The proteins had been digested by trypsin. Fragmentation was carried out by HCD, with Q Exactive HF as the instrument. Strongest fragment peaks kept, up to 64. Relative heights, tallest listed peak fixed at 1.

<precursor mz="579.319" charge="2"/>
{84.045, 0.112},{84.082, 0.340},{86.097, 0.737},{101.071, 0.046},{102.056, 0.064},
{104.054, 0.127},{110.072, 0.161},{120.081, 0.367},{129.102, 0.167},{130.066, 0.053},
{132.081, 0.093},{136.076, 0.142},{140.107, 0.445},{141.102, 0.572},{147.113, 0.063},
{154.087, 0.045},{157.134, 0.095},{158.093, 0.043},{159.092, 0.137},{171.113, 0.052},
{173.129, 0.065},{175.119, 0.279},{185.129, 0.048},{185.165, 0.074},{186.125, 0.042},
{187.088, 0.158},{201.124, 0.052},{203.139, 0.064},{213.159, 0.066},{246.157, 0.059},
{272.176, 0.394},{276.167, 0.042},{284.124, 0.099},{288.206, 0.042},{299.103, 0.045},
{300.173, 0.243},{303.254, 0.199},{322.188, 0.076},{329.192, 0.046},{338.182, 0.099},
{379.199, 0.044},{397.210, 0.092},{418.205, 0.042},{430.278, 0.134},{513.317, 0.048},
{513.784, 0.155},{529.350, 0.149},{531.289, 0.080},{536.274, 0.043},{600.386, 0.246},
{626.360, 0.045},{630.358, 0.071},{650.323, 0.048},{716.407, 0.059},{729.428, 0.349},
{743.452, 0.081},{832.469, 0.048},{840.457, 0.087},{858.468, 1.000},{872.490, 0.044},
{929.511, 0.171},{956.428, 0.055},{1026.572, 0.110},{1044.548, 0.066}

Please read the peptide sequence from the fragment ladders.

Precursor neutral mass is 1156.623 Da (m/z 579.319, charge state 2+).

In the y series, reading runs from the C-terminus and begins at water plus a proton (19.018):
y1 175.119: +156.101 = R
y2 246.157: +71.038 = A
y 430.278: +184.121 = a mass that would fit A + L/I
y 529.350: +99.072 = V
y 600.386: +71.036 = A
y 729.428: +129.042 = E
y 858.468: +129.040 = E
y 1044.548: +186.080 = W
End of the y ladder to MH+: 113.08 = L/I

That gives LWEEAV<gap 184.121>AR; these steps do not settle the rest. Leu and Ile weigh the same, so both are written L.

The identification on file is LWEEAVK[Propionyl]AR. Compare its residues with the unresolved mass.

The gap of 184.121 is K[Propionyl], calculated 184.121.
The peptide's calculated mass is 1156.624 Da.

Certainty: 0.90
Assigned peaks:
ion	m/z
imm(E-H2O)	84.045
imm(L/I)	86.097
imm(E)	102.056
y1-NH3	158.093
imm(W)	159.092
AV internal	171.113
y1	175.119
y2	246.157
a2	272.176
b2	300.173
y3	430.278
y4	529.350
y5	600.386
y6	729.428
y7-H2O	840.457
y7	858.468
y8	1044.548